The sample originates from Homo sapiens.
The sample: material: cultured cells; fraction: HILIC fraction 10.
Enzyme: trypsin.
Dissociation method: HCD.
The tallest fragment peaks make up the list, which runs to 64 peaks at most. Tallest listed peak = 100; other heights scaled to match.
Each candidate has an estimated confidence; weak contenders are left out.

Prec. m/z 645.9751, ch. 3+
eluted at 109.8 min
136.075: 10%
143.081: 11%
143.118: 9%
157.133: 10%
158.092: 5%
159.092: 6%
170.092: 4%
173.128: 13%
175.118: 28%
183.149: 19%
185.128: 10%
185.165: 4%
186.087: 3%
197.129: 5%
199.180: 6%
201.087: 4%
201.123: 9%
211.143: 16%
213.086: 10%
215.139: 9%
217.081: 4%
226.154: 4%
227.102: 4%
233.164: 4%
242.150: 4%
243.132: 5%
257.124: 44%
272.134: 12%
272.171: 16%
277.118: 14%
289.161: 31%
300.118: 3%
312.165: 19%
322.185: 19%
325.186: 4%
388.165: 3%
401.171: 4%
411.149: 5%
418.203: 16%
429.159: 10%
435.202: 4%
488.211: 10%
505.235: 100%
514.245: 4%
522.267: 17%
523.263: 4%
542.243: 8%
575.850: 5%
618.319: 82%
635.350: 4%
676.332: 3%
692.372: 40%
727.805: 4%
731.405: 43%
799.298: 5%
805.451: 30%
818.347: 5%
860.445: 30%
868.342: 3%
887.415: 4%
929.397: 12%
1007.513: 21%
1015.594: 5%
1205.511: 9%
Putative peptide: AANMPDSELFELISENR [99%]
Precursor mass error: -0.5 ppm; Backbone bonds with an ion: 11 of 16; Neutral mass: 1934.903 Da; Order not fixed by the main ion series: P5-L9
Labelled peaks: 175.12 y1 +R | 289.16 y2 +N | 418.20 y3 +E | 505.24 y4 +S | 618.32 y5 +I | 731.41 y6 +L | 860.45 y7 +E | 1007.51 y8 +F | 143.08 b2 +AA | 257.12 b3 +N | 388.17 b4 +M | 929.40 b9 | 1205.51 b11 +FE | 158.09 y1-NH3 | 272.13 y2-NH3 | 488.21 y4-NH3 | 799.30 b8-NH3 | 173.13 internal IS-CO | 186.09 internal AN | 201.12 internal IS | 213.09 internal PD | 215.14 internal EL-CO | 217.08 internal SE | 243.13 internal EL | 277.12 internal FE | 300.12 internal PDS | 429.16 internal PDSE | 542.24 internal PDSEL